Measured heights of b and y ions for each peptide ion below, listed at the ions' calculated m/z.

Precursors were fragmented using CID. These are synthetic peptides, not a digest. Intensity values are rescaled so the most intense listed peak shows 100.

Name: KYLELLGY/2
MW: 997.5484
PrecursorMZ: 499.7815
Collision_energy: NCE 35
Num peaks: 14
182.081 28 y1
239.103 56 y2
292.166 3 b2
352.187 22 y3
380.734 2 b6(2+)
405.250 19 b3
409.245 7 b7(2+)
465.271 19 y4
534.292 20 b4
594.313 18 y5
647.376 24 b5
707.397 4 y6
760.460 100 b6
817.482 45 b7

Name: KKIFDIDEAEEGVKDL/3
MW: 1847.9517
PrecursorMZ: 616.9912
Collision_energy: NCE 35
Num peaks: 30
247.129 14 y2
316.692 1 b5(2+)
370.281 2 b3
373.234 6 b6(2+)
375.224 29 y3
395.203 2 y7(2+)
430.747 16 b7(2+)
474.292 10 y4
495.269 8 b8(2+)
517.350 11 b4
531.314 69 y5
552.756 3 y10(2+)
595.309 55 b10(2+)
609.298 3 y11(2+)
632.377 10 b5
660.356 100 y6
688.341 17 b12(2+)
737.875 82 b13(2+)
740.346 2 y13(2+)
745.461 7 b6
789.399 24 y7
796.888 1 y14(2+)
801.922 78 b14(2+)
859.436 91 b15(2+)
860.436 65 y8
989.479 12 y9
1060.567 5 b9
1104.505 4 y10
1189.610 2 b10
1474.742 2 b13

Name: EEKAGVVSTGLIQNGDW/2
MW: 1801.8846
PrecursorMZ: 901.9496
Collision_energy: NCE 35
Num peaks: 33
320.124 4 y2
377.146 3 y3
387.187 2 b3
458.225 7 b4
491.188 15 y4
515.246 2 b5
592.830 2 b12(2+)
614.314 18 b6
619.247 45 y5
656.859 2 b13(2+)
713.383 36 b7
713.880 15 b14(2+)
732.331 34 y6
742.391 4 b15(2+)
772.907 10 y15(2+)
799.905 38 b16(2+)
800.415 42 b8
837.428 6 y16(2+)
845.415 7 y7
958.484 4 b10
1003.484 26 y9
1071.568 26 b11
1090.516 100 y10
1184.652 60 b12
1189.585 50 y11
1288.653 4 y12
1312.711 29 b13
1345.675 9 y13
1416.712 12 y14
1426.754 5 b14
1483.775 2 b15
1544.807 1 y15
1598.802 2 b16

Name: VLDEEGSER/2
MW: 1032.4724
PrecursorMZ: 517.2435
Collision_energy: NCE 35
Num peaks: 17
175.119 2 y1
213.160 18 b2
304.162 2 y2
328.187 8 b3
391.194 3 y3
411.167 2 y7(2+)
448.215 21 y4
457.229 6 b4
467.709 7 y8(2+)
577.258 15 y5
586.272 7 b5
643.293 2 b6
706.300 13 y6
730.325 1 b7
821.327 100 y7
859.368 2 b8
934.411 6 y8

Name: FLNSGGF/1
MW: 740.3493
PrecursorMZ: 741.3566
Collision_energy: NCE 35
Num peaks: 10
223.108 2 y2
261.160 15 b2
280.129 6 y3
367.161 9 y4
375.203 49 b3
462.235 48 b4
481.204 99 y5
519.256 61 b5
576.278 100 b6
594.288 14 y6

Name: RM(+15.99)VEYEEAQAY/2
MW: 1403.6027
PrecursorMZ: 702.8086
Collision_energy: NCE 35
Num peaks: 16
253.118 4 y2
381.177 2 y3
452.214 1 y4
477.205 3 b7(2+)
512.724 11 b8(2+)
532.255 2 b4
576.753 13 b9(2+)
581.257 8 y5
612.272 100 b10(2+)
695.318 3 b5
824.361 4 b6
873.362 1 y7
953.403 6 b7
1024.440 6 b8
1152.499 12 b9
1223.536 1 b10

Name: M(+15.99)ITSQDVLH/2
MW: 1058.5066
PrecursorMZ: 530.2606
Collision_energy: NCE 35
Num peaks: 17
156.077 2 y1
261.127 31 b2
269.161 6 y2
362.174 14 b3
368.229 5 y3
400.201 5 y7(2+)
449.206 5 b4
456.743 3 y8(2+)
483.256 10 y4
577.265 3 b5
611.315 7 y5
692.292 5 b6
698.347 29 y6
791.360 2 b7
799.394 100 y7
904.444 3 b8
912.479 2 y8

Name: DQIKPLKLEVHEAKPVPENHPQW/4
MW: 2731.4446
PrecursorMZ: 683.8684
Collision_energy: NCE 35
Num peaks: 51
205.097 1 y1
244.093 9 b2
333.156 3 y2
357.177 4 b3
412.255 1 b7(2+)
430.208 27 y3
454.206 23 y7(2+)
468.797 3 b8(2+)
477.905 4 y12(3+)
523.592 4 y13(3+)
533.319 2 b9(2+)
543.982 7 b14(3+)
552.267 3 y9(2+)
556.615 5 y14(3+)
567.267 1 y4
576.333 7 b15(3+)
582.325 3 b5
609.356 79 b16(3+)
616.315 1 y10(2+)
637.323 10 y16(3+)
641.707 2 b17(3+)
651.382 22 b11(2+)
651.833 15 y11(2+)
695.409 1 b6
716.354 19 y12(2+)
722.735 2 b19(3+)
750.067 24 y19(3+)
751.422 18 b13(2+)
768.422 100 b20(3+)
784.884 14 y13(2+)
792.766 14 y20(3+)
800.773 6 b21(3+)
810.353 2 y6
815.470 24 b14(2+)
823.504 4 b7
830.460 3 y21(3+)
834.418 7 y14(2+)
843.459 29 b22(3+)
873.146 2 y22(3+)
898.939 7 y15(2+)
907.406 48 y7
913.530 32 b16(2+)
936.588 2 b8
955.481 3 y16(2+)
1006.474 1 y8
1019.529 2 y17(2+)
1065.630 4 b9
1083.599 3 b19(2+)
1103.527 8 y9
1124.597 2 y19(2+)
1164.699 2 b10

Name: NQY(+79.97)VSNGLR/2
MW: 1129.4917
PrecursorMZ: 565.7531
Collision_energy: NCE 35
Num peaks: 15
175.119 6 y1
243.109 26 b2
288.203 4 y2
345.224 16 y3
459.267 10 y4
486.138 33 b3
508.732 23 y8(2+)
546.299 36 y5
585.207 20 b4
645.368 43 y6
672.239 8 b5
786.282 3 b6
843.303 2 b7
888.398 100 y7
956.387 4 b8

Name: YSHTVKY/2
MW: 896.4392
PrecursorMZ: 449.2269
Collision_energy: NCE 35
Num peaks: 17
182.081 26 y1
245.108 3 b4(2+)
251.103 13 b2
255.650 3 y4(2+)
294.642 2 b5(2+)
310.176 12 y2
324.179 100 y5(2+)
358.690 33 b6(2+)
367.695 22 y6(2+)
388.162 14 b3
409.245 11 y3
489.209 12 b4
510.292 24 y4
588.278 36 b5
647.351 27 y5
716.373 20 b6
734.383 17 y6